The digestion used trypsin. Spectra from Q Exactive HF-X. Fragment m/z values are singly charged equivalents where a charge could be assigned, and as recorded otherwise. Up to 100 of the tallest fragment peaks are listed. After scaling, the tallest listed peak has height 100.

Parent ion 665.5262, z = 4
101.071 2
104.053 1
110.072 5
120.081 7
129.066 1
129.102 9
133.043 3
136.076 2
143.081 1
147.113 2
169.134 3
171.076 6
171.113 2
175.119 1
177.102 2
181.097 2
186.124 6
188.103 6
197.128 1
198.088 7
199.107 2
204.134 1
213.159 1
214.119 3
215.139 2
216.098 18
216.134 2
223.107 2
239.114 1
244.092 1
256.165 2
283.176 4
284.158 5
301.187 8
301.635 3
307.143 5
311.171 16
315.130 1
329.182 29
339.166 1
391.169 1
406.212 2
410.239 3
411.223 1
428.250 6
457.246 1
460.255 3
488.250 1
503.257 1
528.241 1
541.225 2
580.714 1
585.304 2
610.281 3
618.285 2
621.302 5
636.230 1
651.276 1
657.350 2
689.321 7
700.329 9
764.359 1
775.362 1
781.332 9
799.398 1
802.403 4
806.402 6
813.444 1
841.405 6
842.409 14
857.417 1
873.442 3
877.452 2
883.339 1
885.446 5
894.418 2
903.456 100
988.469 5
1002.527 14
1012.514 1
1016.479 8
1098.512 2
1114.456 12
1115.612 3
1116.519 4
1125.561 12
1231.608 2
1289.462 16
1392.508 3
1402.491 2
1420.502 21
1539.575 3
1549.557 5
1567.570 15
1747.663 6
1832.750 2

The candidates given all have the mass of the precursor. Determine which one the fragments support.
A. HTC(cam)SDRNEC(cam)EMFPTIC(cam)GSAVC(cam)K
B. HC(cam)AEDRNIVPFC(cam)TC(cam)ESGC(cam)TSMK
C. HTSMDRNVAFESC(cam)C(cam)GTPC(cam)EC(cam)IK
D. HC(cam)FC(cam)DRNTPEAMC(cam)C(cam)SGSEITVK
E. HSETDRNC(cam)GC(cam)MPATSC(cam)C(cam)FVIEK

Option A. The b and y ion matches total 13 for A, 3 for B, 2 for C, 1 for D and 1 for E.

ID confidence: very high, 99%
Explained peaks: 147.113 y(1) | 307.143 y(2) | 406.212 y(3) | 621.302 y(6) | 781.332 y(7) | 391.169 y(7)^2 | 894.418 y(8) | 239.114 b(2) | 580.714 b(9)^2 | 1289.462 b(10) | 1420.502 b(11) | 1567.570 b(12) | 883.339 b(14)^2 | 129.102 y(1)-H2O | 636.230 b(10)-H2O^2 | 1402.491 b(11)-H2O | 1549.557 b(12)-H2O | 1747.663 b(14)-H2O | 1392.508 a(11) | 1539.575 a(12) | 198.088 GSA-H2O internal | 216.098 GSA internal | 104.053 imm. M | 110.072 imm. H | 120.081 imm. F | 133.043 imm. C(cam)